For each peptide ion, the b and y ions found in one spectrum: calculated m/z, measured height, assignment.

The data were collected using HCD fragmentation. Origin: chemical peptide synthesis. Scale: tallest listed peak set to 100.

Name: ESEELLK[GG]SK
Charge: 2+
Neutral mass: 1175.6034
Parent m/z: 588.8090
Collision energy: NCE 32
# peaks
• 147.113 = 7 = y1
• 217.082 = 18 = b2
• 234.145 = 44 = y2
• 346.124 = 14 = b3
• 351.729 = 2 = y5++
• 475.167 = 8 = b4
• 476.283 = 100 = y3
• 588.251 = 4 = b5
• 589.367 = 96 = y4
• 701.335 = 1 = b6
• 702.451 = 49 = y5
• 831.493 = 29 = y6
• 960.536 = 15 = y7
• 1047.568 = 4 = y8
//

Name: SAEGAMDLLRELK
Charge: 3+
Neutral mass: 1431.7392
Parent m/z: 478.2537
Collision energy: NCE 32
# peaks
• 147.113 = 67 = y1
• 159.076 = 100 = b2
• 260.197 = 80 = y2
• 288.119 = 8 = b3
• 329.716 = 2 = y5++
• 386.258 = 17 = y6++
• 389.239 = 16 = y3
• 443.771 = 25 = y7++
• 509.292 = 45 = y8++
• 544.810 = 22 = y9++
• 545.341 = 29 = y4
• 573.321 = 91 = y10++
• 637.842 = 69 = y11++
• 658.425 = 31 = y5
• 673.361 = 12 = y12++
• 771.509 = 35 = y6
• 1017.576 = 28 = y8
• 1088.613 = 3 = y9
• 1145.635 = 5 = y10
//

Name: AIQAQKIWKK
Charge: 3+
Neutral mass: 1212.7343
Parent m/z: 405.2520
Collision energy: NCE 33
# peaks
• 147.113 = 100 = y1
• 185.128 = 29 = b2
• 275.208 = 47 = y2
• 313.187 = 8 = b3
• 351.737 = 5 = y5++
• 451.285 = 21 = y7++
• 461.287 = 52 = y3
• 515.314 = 12 = y8++
• 571.856 = 23 = y9++
• 574.371 = 34 = y4
• 702.466 = 31 = y5
• 830.525 = 13 = y6
• 901.562 = 12 = y7
//

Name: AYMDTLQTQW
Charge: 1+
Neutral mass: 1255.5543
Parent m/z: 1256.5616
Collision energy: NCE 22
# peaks
• 333.156 = 6 = y2
• 434.203 = 7 = y3
• 481.175 = 5 = b4
• 562.262 = 50 = y4
• 582.223 = 15 = b5
• 675.346 = 17 = y5
• 695.307 = 49 = b6
• 776.394 = 7 = y6
• 823.365 = 86 = b7
• 891.421 = 6 = y7
• 924.413 = 84 = b8
• 1022.461 = 10 = y8
• 1052.472 = 100 = b9
//